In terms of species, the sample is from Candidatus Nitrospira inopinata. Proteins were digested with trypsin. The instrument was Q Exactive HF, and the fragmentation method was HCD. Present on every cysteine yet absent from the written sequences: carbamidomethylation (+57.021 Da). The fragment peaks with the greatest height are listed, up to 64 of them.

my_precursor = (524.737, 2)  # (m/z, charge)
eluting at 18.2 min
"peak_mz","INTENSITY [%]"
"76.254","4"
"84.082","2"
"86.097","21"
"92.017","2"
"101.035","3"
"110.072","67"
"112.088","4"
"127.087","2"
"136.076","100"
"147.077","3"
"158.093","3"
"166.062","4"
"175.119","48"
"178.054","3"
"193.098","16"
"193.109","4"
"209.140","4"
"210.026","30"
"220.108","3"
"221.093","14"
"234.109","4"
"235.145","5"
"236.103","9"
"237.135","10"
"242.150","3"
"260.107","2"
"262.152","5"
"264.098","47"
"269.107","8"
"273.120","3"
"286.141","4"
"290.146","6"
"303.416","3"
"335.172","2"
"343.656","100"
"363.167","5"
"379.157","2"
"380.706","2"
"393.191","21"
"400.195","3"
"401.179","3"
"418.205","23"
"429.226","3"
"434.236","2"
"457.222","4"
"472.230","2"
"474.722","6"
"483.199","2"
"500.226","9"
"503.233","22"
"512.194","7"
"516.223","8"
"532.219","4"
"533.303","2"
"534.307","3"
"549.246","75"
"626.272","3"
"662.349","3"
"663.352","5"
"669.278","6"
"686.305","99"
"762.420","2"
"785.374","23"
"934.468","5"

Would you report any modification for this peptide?
Yes, carbamylation on the N-terminus.

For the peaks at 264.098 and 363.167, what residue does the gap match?
The spacing comes out at 99.069. That corresponds to valine (V), residue mass 99.068.

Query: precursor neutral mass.
Take the m/z, subtract 1.00728, multiply what remains by 2, and you get 1047.459 Da.

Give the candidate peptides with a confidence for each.
(carb)-GYVHMQDR, 0.90

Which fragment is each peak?
mz,ion
343.656,y5(2+)
136.076,imm(Y)
686.305,y5
549.246,y4
110.072,imm(H)
175.119,y1
264.098,b2
785.374,y6
418.205,y3
393.191,y6(2+)
237.135,internal VH
500.226,b4
236.103,a2
269.107,internal HM
516.223,p-NH3(2+)
512.194,internal HMQD
290.146,y2
669.278,y5-NH3
474.722,y7(2+)
363.167,b3
112.088,imm(R-NH3)
532.219,y4-NH3
209.140,internal VH-CO
158.093,y1-NH3
400.195,y3-H2O
101.035,b1
401.179,y3-NH3
273.120,y2-NH3
472.230,a4
335.172,a3
260.107,internal MQ

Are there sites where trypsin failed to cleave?
There are none.

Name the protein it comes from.
2-oxoglutarate:ferredoxin oxidoredutase alpha subunit (forA, A0A0S4KPW9), residues 224 to 231.